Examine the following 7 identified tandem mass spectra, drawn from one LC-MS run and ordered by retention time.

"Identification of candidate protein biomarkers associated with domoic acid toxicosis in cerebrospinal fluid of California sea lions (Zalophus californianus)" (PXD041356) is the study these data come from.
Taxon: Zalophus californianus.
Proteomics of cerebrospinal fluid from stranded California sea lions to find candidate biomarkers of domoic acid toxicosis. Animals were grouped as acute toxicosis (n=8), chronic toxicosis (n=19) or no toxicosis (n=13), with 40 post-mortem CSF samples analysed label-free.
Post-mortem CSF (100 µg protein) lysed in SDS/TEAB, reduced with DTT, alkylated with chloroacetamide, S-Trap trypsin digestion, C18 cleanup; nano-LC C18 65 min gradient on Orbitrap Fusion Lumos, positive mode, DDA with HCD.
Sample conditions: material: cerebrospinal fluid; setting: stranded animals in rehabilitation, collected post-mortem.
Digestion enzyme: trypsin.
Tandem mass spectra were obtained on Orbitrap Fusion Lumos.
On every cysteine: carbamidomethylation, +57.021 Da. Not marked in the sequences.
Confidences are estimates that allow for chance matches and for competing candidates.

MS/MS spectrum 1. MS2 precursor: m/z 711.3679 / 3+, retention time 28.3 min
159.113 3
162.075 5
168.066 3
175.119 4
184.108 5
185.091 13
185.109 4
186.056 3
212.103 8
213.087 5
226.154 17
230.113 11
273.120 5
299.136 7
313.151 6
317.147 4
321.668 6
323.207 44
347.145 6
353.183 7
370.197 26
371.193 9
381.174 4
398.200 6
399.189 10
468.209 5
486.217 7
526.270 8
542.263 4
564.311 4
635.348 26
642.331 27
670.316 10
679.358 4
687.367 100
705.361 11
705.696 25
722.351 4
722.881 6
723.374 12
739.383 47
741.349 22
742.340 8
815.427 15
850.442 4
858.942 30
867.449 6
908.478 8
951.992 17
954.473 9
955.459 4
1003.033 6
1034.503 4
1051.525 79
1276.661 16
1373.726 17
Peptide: QTSVSGQAPPKPSGAPPGGQQR
Chance of being right: 99%
Mods: none | Molecular formula: C89H146N30O31 | Calculated monoisotopic mass: 2131.0770 Da | Matched intensity: 86% | Taxon: Zalophus californianus
Explained peaks:
  175.119 y1
  642.331 y6
  321.668 y6++
  739.383 y7
  370.197 y7++
  867.449 y9
  954.473 y10
  1051.525 y11
  526.270 y11++
  1276.661 y13
  1373.726 y14
  687.367 y14++
  722.881 y15++
  815.427 y17++
  858.942 y18++
  908.478 y19++
  951.992 y20++
  230.113 b2
  317.147 b3
  722.351 y7-NH3
  1034.503 y11-NH3
  212.103 b2-H2O
  213.087 b2-NH3
  299.136 b3-H2O
  398.200 b4-H2O
  399.189 b4-NH3
  486.217 b5-NH3
  542.263 b6-H2O
  670.316 b7-H2O
  741.349 b8-H2O
  742.340 b8-NH3
  705.361 parent-H2O+++
  705.696 parent-NH3+++
  185.091 internal-PS
  226.154 internal-PK
  273.120 internal-SGQ
  313.151 internal-PSGA
  323.207 internal-PPK
  564.311 internal-PPKPSG

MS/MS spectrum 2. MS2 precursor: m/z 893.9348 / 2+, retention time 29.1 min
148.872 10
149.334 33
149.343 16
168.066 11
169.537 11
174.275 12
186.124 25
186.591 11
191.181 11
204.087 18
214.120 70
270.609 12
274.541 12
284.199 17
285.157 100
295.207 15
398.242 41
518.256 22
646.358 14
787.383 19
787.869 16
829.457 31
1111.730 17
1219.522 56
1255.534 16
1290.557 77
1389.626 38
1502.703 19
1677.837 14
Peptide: NVALVAGDNGDDKGQGEK
Chance of being right: 90%
Mods: none | Molecular formula: C72H119N23O30 | Calculated monoisotopic mass: 1785.8493 Da | Matched intensity: 65% | Taxon: Zalophus californianus
Explained peaks:
  518.256 y5
  646.358 y6
  1219.522 y12
  1290.557 y13
  1389.626 y14
  1502.703 y15
  787.383 y16++
  214.120 b2
  285.157 b3
  398.242 b4
  186.124 a2
  284.199 internal-VAL

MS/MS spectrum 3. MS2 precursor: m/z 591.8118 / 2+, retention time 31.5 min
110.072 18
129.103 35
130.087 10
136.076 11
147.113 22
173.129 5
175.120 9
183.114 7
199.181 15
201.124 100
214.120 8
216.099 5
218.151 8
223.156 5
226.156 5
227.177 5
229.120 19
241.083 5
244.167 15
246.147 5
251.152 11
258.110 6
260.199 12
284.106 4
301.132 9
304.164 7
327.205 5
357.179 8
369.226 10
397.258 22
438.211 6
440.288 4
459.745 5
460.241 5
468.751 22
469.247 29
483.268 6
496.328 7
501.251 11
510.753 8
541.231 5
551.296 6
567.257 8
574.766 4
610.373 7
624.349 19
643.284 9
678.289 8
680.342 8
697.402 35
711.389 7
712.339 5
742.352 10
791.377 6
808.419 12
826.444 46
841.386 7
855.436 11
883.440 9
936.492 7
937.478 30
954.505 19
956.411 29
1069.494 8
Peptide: QEVETLQAHK
Chance of being right: 98%
Mods: none | Molecular formula: C50H83N15O18 | Calculated monoisotopic mass: 1181.6041 Da | Matched intensity: 23% | Taxon: Zalophus californianus
Explained peaks:
  147.113 y1
  483.268 y4
  697.402 y6
  826.444 y7
  258.110 b2
  357.179 b3
  129.103 y1-H2O
  130.087 y1-NH3
  241.083 b2-NH3
  110.072 imm. H

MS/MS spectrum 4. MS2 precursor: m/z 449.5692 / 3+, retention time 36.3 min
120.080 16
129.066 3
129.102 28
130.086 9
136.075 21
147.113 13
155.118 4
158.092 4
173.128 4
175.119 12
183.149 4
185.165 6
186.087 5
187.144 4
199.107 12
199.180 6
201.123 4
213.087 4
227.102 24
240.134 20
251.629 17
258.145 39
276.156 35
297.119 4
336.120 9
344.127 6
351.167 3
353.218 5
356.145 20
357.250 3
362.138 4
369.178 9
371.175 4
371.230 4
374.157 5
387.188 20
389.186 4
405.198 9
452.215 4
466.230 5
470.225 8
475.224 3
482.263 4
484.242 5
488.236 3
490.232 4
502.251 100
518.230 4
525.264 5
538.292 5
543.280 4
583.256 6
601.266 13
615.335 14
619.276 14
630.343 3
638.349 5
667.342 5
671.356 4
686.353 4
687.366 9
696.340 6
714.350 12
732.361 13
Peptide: EKETMIIPEEK
Chance of being right: 99%
Mods: none | Molecular formula: C58H99N13O21S | Calculated monoisotopic mass: 1345.6799 Da | Matched intensity: 69% | Taxon: Zalophus californianus
Explained peaks:
  147.113 y1
  276.156 y2
  405.198 y3
  502.251 y4
  251.629 y4++
  615.335 y5
  258.145 b2
  387.188 b3
  488.236 b4
  619.276 b5
  732.361 b6
  129.102 y1-H2O
  130.086 y1-NH3
  484.242 y4-H2O
  240.134 b2-H2O
  369.178 b3-H2O
  470.225 b4-H2O
  601.266 b5-H2O
  714.350 b6-H2O
  199.107 internal-PE-CO
  227.102 internal-PE
  344.127 internal-ETM-H2O
  356.145 internal-PEE
  362.138 internal-ETM
  475.224 internal-ETMI
  490.232 internal-KETM

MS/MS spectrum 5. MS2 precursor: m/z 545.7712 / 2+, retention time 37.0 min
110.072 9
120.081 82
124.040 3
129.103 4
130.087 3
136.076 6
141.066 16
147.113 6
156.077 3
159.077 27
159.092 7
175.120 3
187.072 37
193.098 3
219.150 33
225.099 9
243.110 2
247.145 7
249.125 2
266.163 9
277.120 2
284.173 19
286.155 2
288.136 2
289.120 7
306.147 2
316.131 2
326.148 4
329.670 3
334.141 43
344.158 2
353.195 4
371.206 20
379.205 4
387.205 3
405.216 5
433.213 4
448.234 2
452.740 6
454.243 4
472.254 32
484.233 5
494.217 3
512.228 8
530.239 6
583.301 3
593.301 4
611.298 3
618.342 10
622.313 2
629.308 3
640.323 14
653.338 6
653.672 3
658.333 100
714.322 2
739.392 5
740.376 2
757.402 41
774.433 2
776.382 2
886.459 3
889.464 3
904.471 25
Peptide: GEFVWTSHK
Chance of being right: 99%
Mods: none | Molecular formula: C51H71N13O14 | Calculated monoisotopic mass: 1089.5243 Da | Matched intensity: 85% | Taxon: Zalophus californianus
Explained peaks:
  147.113 y1
  284.173 y2
  371.206 y3
  472.254 y4
  658.333 y5
  329.670 y5++
  757.402 y6
  379.205 y6++
  904.471 y7
  452.740 y7++
  187.072 b2
  334.141 b3
  433.213 b4
  129.103 y1-H2O
  130.087 y1-NH3
  266.163 y2-H2O
  353.195 y3-H2O
  454.243 y4-H2O
  640.323 y5-H2O
  739.392 y6-H2O
  740.376 y6-NH3
  886.459 y7-H2O
  316.131 b3-H2O
  159.077 a2
  306.147 a3
  405.216 a4
  219.150 internal-FV-CO
  225.099 internal-SH
  247.145 internal-FV
  249.125 internal-EF-CO
  277.120 internal-EF
  286.155 internal-VW
  288.136 internal-WT
  326.148 internal-TSH
  387.205 internal-VWT
  512.228 internal-WTSH
  110.072 imm. H
  120.081 imm. F
  159.092 imm. W

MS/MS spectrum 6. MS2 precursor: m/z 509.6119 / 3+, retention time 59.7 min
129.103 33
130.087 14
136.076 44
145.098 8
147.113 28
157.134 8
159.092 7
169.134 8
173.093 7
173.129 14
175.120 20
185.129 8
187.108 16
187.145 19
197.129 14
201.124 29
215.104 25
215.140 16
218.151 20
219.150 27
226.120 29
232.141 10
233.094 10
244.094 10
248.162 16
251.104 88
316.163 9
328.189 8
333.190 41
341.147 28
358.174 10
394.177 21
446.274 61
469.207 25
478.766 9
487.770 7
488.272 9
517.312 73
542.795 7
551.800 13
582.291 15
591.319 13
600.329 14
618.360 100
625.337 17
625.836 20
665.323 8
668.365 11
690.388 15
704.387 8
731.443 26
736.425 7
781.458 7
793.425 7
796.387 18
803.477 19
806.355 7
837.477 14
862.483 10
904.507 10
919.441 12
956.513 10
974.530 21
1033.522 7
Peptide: VDLPQDQLTAITGR
Chance of being right: 99%
Mods: none | Molecular formula: C65H111N19O23 | Calculated monoisotopic mass: 1525.8100 Da | Matched intensity: 55%
Explained peaks:
  175.120 y1
  232.141 y2
  333.190 y3
  446.274 y4
  517.312 y5
  618.360 y6
  731.443 y7
  974.530 y9
  487.770 y9++
  551.800 y10++
  600.329 y11++
  215.104 b2
  328.189 b3
  796.387 b7
  316.163 y3-NH3
  956.513 y9-H2O
  478.766 y9-H2O++
  542.795 y10-H2O++
  591.319 y11-H2O++
  187.108 a2
  145.098 internal-TA-CO
  157.134 internal-AI-CO
  173.093 internal-TA
  185.129 internal-AI
  187.145 internal-LT-CO
  197.129 internal-LT-H2O
  215.140 internal-LT
  226.120 internal-PQ
  244.094 internal-QD
  341.147 internal-PQD
  469.207 internal-PQDQ
  582.291 internal-PQDQL

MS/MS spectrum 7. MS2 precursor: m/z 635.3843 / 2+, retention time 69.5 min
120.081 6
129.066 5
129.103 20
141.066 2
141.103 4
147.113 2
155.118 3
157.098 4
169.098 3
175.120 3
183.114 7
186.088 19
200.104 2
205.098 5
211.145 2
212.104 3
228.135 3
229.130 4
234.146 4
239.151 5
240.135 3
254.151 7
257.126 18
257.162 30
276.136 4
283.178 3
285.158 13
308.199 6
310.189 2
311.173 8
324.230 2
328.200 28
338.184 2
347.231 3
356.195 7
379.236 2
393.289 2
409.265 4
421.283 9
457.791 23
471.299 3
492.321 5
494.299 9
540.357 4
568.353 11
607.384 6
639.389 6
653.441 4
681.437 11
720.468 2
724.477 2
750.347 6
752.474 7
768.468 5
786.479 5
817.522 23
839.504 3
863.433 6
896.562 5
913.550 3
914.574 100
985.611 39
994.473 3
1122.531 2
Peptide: GAGVAPPLLFLSK
Chance of being right: 99%
Mods: none | Molecular formula: C61H100N14O15 | Calculated monoisotopic mass: 1268.7493 Da | Matched intensity: 74% | Taxon: Zalophus californianus
Explained peaks:
  147.113 y1
  234.146 y2
  347.231 y3
  494.299 y4
  607.384 y5
  720.468 y6
  817.522 y7
  409.265 y7++
  914.574 y8
  457.791 y8++
  985.611 y9
  129.066 b2
  186.088 b3
  285.158 b4
  356.195 b5
  129.103 y1-H2O
  896.562 y8-H2O
  338.184 b5-H2O
  257.162 a4
  328.200 a5
  141.103 internal-AP-CO
  157.098 internal-GV
  169.098 internal-AP
  211.145 internal-PL
  228.135 internal-AGV
  308.199 internal-PPL
  324.230 internal-PLL
  379.236 internal-APPL
  421.283 internal-PPLL
  471.299 internal-PLLF
  568.353 internal-PPLLF
  681.437 internal-PPLLFL
  120.081 imm. F